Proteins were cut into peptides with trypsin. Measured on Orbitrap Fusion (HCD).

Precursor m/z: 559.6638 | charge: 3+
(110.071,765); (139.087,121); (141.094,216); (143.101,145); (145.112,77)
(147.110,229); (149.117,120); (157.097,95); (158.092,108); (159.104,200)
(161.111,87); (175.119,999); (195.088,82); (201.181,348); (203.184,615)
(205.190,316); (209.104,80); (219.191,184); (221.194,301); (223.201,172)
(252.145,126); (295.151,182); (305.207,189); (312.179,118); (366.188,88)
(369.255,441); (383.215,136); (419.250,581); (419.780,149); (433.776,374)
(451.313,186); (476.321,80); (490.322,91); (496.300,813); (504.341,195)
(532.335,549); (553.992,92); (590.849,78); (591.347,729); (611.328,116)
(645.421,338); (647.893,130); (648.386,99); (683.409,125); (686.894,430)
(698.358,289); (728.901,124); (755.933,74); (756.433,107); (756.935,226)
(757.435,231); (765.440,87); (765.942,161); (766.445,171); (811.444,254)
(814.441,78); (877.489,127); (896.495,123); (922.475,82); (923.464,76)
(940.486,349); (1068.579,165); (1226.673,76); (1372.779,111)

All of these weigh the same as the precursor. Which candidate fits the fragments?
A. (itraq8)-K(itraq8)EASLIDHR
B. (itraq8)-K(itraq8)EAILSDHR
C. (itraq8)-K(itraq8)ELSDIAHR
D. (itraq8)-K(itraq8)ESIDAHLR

(C)
Ion matches (b and y): 7 for A, 7 for B, 14 for C and 8 for D.

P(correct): 99%
Ions assigned: y1 (175.12); y4 (496.30); immonium H (110.07); b5 2+ (591.35); b1 2+ (369.26); b2 2+ (433.78); y8 (940.49); y6 (698.36); y7 (811.44); y2-NH3 (295.15); y3 (383.22); b6 2+ (647.89); b7 2+ (683.41); y2 (312.18); y5 (611.33); y1-NH3 (158.09); prec-NH3 3+ (553.99); b3 2+ (490.32); y3-NH3 (366.19); y8-H2O (922.48); int AH (209.10); y8-NH3 (923.46)